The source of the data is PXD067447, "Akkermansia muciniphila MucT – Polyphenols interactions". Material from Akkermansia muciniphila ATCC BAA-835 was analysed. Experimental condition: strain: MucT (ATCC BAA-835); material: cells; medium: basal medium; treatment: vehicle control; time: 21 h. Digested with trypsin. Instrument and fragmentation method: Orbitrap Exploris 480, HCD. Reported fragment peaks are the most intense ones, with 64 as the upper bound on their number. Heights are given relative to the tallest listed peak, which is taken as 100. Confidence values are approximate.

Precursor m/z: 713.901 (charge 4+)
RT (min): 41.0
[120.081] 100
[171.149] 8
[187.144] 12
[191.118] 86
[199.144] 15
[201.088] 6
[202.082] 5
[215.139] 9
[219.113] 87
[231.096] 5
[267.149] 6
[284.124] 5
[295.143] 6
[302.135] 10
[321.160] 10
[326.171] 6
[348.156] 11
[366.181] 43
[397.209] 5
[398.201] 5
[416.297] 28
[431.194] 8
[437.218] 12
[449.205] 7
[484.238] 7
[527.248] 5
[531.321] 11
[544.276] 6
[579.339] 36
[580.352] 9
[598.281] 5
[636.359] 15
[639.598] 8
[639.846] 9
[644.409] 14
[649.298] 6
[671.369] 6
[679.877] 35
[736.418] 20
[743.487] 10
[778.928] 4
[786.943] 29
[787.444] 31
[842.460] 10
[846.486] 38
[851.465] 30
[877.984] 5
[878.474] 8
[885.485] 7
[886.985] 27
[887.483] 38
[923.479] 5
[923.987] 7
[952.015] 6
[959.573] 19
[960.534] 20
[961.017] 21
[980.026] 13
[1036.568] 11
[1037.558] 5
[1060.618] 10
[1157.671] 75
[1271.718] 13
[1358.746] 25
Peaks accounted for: y(9) (887.483); y(17)++ (923.479); y(18)++ +I (980.026); y(19)++ +I (1036.568); y(24)++++ (639.598); y(25)+++ +V (885.485); b(2) +VV (199.144); a(2) (171.149); y(24)++++ iso1 (639.846); y(17)++ iso1 (923.987)
Leading candidate: VVVPGDTLIIEAELTKMRGNIGQATAR
Estimated probability: 0.60
Probable second peptide in the scan: AFFAETISNPTLCVLDIRK, charge 3, m/z 713.38; its peaks: b(2) (219.113); b(3) (366.181); y(3) (416.297); b(4) (437.218); y(4) (531.321); y(5) (644.409); y(7) (846.486); y(8) (959.573); y(9) (1060.618); y(10) (1157.671); y(11) (1271.718); y(12) (1358.746)